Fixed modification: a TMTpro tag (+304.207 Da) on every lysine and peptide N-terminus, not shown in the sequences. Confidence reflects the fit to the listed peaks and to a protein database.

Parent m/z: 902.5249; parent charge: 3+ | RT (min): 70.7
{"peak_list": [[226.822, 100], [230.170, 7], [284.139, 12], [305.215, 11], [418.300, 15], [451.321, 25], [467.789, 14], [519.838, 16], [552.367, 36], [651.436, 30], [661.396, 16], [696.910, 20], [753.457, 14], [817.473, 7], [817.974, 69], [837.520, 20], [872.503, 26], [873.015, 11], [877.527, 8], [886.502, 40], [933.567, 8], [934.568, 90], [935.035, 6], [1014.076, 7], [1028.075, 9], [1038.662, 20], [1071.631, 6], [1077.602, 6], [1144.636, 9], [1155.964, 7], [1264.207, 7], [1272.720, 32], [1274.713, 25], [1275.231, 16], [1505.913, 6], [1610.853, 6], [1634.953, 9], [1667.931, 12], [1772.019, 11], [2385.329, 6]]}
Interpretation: LGMKPGEAIEHPWVTK (0.99)
Modifications: only the fixed ones
Elemental formula: C106[13C]21H204N24[15N]6O31S
Observed mass: 2704.553 Da
Residues whose order the peaks leave open: G2-K4, P5-E7
Peaks accounted for: 284.139 (internal-PW), 305.215 (whole tag), 418.300 (b(1)), 451.321 (y(1)), 467.789 (y(5) 2+), 519.838 (b(4) 2+), 552.367 (y(2)), 651.436 (y(3)), 661.396 (b(7) 2+), 696.910 (b(8) 2+), 753.457 (b(9) 2+), 817.974 (b(10) 2+), 837.520 (y(4)), 886.502 (b(11) 2+), 934.568 (y(5)), 935.035 (b(12) 2+), 1028.075 (b(13) 2+), 1038.662 (b(4)), 1071.631 (y(6)), 1077.602 (b(14) 2+), 1144.636 (y(15) 2+), 1505.913 (b(9)), 1634.953 (b(10)), 1667.931 (y(12)), 1772.019 (b(11))

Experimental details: Proteolytic enzyme: trypsin. These spectra were measured on Orbitrap Fusion Lumos.